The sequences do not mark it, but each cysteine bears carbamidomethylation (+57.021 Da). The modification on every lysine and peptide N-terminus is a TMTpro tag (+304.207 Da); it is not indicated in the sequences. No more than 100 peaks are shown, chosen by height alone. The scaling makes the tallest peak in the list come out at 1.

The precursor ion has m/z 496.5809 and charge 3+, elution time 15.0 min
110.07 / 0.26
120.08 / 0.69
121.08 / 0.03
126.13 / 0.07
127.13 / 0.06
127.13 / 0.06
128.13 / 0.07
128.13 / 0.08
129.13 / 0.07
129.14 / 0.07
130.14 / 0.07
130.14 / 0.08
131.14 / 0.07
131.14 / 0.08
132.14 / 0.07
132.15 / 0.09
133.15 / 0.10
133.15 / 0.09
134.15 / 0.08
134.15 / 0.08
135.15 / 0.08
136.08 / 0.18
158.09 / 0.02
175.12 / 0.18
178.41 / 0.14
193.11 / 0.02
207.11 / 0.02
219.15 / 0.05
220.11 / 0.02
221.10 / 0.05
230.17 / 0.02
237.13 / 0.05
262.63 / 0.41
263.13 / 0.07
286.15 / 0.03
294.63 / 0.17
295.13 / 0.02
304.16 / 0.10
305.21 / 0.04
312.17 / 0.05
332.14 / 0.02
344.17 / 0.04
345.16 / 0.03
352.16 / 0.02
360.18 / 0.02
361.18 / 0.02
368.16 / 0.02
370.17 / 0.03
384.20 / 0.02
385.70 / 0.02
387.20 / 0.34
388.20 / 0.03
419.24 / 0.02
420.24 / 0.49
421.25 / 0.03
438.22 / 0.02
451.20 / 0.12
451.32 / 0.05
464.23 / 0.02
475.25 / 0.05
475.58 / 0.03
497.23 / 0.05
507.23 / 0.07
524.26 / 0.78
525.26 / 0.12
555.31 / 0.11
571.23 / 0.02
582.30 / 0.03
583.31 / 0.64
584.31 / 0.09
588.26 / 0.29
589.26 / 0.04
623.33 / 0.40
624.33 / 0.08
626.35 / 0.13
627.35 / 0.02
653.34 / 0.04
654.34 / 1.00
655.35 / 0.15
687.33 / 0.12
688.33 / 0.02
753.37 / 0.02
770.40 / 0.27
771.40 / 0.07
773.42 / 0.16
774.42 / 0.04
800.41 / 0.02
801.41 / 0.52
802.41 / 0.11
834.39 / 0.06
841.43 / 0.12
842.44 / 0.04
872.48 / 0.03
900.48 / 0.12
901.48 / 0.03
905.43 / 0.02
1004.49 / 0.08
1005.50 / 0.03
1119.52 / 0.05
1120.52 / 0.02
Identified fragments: imm H at 110.07 | imm F at 120.08 | imm F isotope at 121.08 | tag reporter at 126.13 | tag reporter at 127.13 | tag reporter at 127.13 | tag reporter at 128.13 | tag reporter at 128.13 | tag reporter at 129.13 | tag reporter at 129.14 | tag reporter at 130.14 | tag reporter at 130.14 | tag reporter at 131.14 | tag reporter at 131.14 | tag reporter at 132.14 | tag reporter at 132.15 | tag reporter at 133.15 | tag reporter at 133.15 | tag reporter at 134.15 | tag reporter at 134.15 | tag reporter at 135.15 | imm Y at 136.08 | y1-NH3 at 158.09 | y1 at 175.12 | VH internal at 237.13 | y4-CH4SO++ at 262.63 | y4-CH4SO++ isotope at 263.13 | y2-H2O at 286.15 | y4++ at 294.63 | y4++ isotope at 295.13 | y2 at 304.16 | tag ion at 305.21 | y5-CH4SO++ at 312.17 | y5++ at 344.17 | FVH internal at 384.20 | y3-CH4SO at 387.20 | y3-CH4SO isotope at 388.20 | b1 at 420.24 | b1 isotope at 421.25 | y3 at 451.20 | p-CH4SO+++ at 475.25 | p-CH4SO+++ isotope at 475.58 | y4-CH4SO at 524.26 | y4-CH4SO isotope at 525.26 | a2 at 555.31 | y4-NH3 at 571.23 | b2 at 583.31 | b2 isotope at 584.31 | y4 at 588.26 | y4 isotope at 589.26 | y5-CH4SO at 623.33 | y5-CH4SO isotope at 624.33 | a3 at 626.35 | a3 isotope at 627.35 | b3 at 654.34 | b3 isotope at 655.35 | y5 at 687.33 | y5 isotope at 688.33 | y6-CH4SO at 770.40 | y6-CH4SO isotope at 771.40 | a4 at 773.42 | a4 isotope at 774.42 | b4 at 801.41 | b4 isotope at 802.41 | y6 at 834.39 | y7-CH4SO at 841.43 | y7-CH4SO isotope at 842.44 | a5 at 872.48 | b5 at 900.48 | b5 isotope at 901.48 | y7 at 905.43 | y8-CH4SO at 1004.49 | y8-CH4SO isotope at 1005.50
Matches: {"DYAFVHM[+15.9949]ER": "99%"}
Modified residues: oxidation on M7; Elemental formula: C60[13C]7H99N15[15N]2O19S; Mass error: +0.6 ppm; Explained intensity: 92%; Backbone bonds with an ion: 8 of 8; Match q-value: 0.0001; Measured neutral mass: 1486.721 Da; Order not shown by the fragments: none

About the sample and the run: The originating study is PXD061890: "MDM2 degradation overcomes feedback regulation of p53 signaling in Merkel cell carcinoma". Species sampled: Homo sapiens. The digest was prepared with trypsin. Acquired on Orbitrap Fusion Lumos with HCD.